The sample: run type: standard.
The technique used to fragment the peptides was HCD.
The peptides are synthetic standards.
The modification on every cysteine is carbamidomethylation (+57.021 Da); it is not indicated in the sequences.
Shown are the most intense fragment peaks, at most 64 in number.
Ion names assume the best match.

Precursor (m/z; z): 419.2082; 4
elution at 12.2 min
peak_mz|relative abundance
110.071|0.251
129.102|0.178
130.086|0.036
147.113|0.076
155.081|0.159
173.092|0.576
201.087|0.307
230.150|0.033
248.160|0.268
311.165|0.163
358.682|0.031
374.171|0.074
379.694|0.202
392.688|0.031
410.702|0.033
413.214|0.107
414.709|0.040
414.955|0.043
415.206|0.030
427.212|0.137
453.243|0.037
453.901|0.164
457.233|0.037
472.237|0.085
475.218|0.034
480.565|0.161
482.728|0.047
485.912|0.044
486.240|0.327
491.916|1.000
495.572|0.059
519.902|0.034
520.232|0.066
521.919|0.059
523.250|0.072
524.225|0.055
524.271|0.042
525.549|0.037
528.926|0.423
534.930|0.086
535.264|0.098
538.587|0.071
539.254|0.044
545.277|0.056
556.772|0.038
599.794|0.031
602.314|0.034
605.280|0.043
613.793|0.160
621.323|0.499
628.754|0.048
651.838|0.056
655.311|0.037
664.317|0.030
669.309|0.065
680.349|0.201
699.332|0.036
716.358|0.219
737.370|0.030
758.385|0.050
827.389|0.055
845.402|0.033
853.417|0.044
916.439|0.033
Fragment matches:
| m/z | ion |
|---|---|
| 491.916 | y13^3+ |
| 173.092 | a2 |
| 621.323 | y5 |
| 201.087 | b2 |
| 248.160 | y2 |
| 110.071 | H immonium |
| 379.694 | y6^2+ |
| 680.349 | y12^2+ |
| 129.102 | y1-H2O |
| 453.901 | y12^3+ |
| 311.165 | y5^2+ |
| 535.264 | y14^3+ M+1 |
| 534.930 | y14^3+ |
| 147.113 | y1 |
| 374.171 | int(PFE) |
| 545.277 | y9^2+ |
| 651.838 | y11^2+ |
| 758.385 | y6 |
| 414.955 | parent-NH3^4+ |
| 524.271 | y4 |
| 414.709 | parent-H2O^4+ |
| 130.086 | y1-NH3 |
| 475.218 | int(PFET) |
| 916.439 | b9 |
| 230.150 | y2-H2O |
| 415.206 | parent-NH3^4+ M+1 |
| 737.370 | y13^2+ |
| 664.317 | b7-H2O |
First choice: AENGGRPPHHPFETK
Confidence in the match: 0.99
Modified residues: none
Elemental formula: C73H108N24O22
Calculated monoisotopic mass: 1672.8070 Da
Precursor mass error: -2.0 ppm
Explained intensity: 61%
Neutral mass: 1672.804 Da
Residues whose order the peaks leave open: G5-R6, P7-H9, F12-E13